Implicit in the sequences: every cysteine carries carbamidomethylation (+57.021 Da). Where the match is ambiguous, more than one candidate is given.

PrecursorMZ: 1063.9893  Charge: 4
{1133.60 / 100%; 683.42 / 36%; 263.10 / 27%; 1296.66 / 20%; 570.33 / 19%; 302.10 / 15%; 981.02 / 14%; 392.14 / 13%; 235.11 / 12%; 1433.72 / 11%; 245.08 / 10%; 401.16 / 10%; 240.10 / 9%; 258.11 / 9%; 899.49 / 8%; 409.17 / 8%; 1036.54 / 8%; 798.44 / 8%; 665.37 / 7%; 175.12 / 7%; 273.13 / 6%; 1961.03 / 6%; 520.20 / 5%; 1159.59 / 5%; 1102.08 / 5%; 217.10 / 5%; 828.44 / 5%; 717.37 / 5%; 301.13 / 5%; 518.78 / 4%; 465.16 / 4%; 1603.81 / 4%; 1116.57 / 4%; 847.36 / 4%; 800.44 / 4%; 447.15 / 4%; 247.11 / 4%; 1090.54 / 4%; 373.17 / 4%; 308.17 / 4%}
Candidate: FDEQYN(+0.98)GEVYAESCNKDLEPFLGLHYPHTDIPVQAR
Probability correct: 0.65
Alternative assignments: FDEQYNGEVYAESCN(+0.98)KDLEPFLGLHYPHTDIPVQAR [0.10]; FDEQYNGEVYAESCNKDLEPFLGLHYPHTDIPVQAR with an M+1 precursor [0.10]
Fragment ions (best match): 175.12 y1; 235.11 a2; 240.10 internal EQ-H2O; 245.08 internal DE; 258.11 internal EQ; 263.10 b2; 273.13 internal HY-CO; 301.13 internal HY; 302.10 internal N(+0.98)GE; 308.17 internal GLH; 392.14 b3; 401.16 internal N(+0.98)GEV; 465.16 internal YN(+0.98)GE; 518.78 y9(2+); 520.20 b4; 570.33 y5; 665.37 internal PFLGLH; 683.42 y6; 717.37 y12(2+); 798.44 y7; 899.49 y8; 981.02 y17(2+); 1036.54 y9; 1102.08 y19(2+); 1116.57 y10-NH3; 1133.60 y10; 1159.59 y20(2+); 1296.66 y11; 1433.72 y12; 1603.81 y14; 1961.03 y17

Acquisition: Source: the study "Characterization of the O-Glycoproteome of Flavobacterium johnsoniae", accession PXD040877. Source species: Flavobacterium johnsoniae UW101. Sample conditions: strain: UW101; material: soluble fraction; extract: SDS-PAGE gel bands, trypsin digest. Proteins were digested with trypsin. For these measurements the instrument was Orbitrap Fusion Lumos.